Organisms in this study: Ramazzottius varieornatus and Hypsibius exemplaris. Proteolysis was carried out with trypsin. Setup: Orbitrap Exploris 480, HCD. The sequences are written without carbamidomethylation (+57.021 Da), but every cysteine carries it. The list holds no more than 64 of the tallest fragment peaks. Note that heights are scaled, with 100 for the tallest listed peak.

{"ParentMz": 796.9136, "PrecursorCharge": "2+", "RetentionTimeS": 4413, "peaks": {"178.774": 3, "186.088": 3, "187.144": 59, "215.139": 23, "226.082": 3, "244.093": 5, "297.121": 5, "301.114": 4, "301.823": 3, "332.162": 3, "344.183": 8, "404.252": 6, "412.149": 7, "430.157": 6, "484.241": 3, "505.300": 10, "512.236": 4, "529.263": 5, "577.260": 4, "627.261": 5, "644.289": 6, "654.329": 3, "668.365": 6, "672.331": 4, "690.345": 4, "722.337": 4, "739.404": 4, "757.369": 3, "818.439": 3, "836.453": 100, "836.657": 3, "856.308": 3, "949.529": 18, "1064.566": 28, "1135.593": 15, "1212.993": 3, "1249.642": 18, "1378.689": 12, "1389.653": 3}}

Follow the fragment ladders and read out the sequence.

The precursor at m/z 796.9136, charge 2+, has a neutral mass of 1591.813 Da.

From the C-terminus, the y series, with water plus one proton (19.018) as its origin:
y(n) 404.252: +385.234 = an unresolved gap
y(n) 505.300: +101.048 = T
y(n) 668.365: +163.065 = Y
y(n) 739.404: +71.039 = A
y(n) 836.453: +97.049 = P
y(n) 949.529: +113.076 = L/I
y(n) 1064.566: +115.037 = D
y(n) 1135.593: +71.027 = A
y(n) 1249.642: +114.049 = N
y(n) 1378.689: +129.047 = E
Last y ion to whole peptide (MH+): 214.13 = a gap consistent with L/I + T

The b ions, taken from the N-terminus, build up from a proton (1.007):
b2 215.139: +214.132 = a gap consistent with L/I + T
b3 344.183: +129.044 = E
b5 529.263: +185.080 = a gap consistent with A + N, or G + Q
b6 644.289: +115.026 = D
b7 757.369: +113.080 = L/I

Combined: {214.132}ENADLPAYT{385.234}. These steps give only the mass of each gap. Each L may be isoleucine.

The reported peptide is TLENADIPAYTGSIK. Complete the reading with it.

TL accounts for the 214.132 gap (calc. 214.132).
GSIK accounts for the 385.234 gap (calc. 385.233).
Calculated mass 1591.809 Da; observed 1591.813 Da.

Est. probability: 0.99
Peak identities: 404.252 y4, 505.300 y5, 668.365 y6, 739.404 y7, 836.453 y8, 949.529 y9, 1064.566 y10, 1135.593 y11, 1249.642 y12, 1378.689 y13, 215.139 b2, 344.183 b3, 529.263 b5, 644.289 b6, 757.369 b7, 818.439 y8-H2O, 512.236 b5-NH3, 627.261 b6-NH3, 187.144 a2, 186.088 int(NA), 226.082 int(EN-H2O), 244.093 int(EN), 301.114 int(NAD), 332.162 int(PAY), 430.157 int(ENAD), 577.260 int(PAYTGS)